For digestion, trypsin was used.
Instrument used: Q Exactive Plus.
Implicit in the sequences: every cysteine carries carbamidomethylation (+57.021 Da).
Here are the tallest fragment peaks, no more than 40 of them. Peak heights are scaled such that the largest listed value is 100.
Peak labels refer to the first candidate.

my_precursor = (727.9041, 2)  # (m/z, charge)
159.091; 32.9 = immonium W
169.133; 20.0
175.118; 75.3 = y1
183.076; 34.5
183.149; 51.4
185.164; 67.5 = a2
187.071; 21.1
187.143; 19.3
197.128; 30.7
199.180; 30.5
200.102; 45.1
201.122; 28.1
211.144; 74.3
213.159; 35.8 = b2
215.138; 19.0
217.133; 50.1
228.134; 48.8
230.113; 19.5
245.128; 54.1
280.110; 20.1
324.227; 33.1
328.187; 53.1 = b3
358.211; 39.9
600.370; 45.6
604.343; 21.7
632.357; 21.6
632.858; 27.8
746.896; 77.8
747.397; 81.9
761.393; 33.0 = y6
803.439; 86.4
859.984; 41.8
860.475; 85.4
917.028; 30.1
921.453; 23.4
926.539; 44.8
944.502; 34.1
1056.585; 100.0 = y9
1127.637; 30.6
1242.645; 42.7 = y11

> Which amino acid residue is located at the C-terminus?
It is arginine (R).

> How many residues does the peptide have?
Peptide length = 13 residues.

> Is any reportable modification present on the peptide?
No modification to report.

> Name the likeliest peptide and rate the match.
- LVDAPVVSEAWIR [firm]

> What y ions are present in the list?
y1, y6, y9 and y11.

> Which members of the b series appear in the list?
b2 and b3.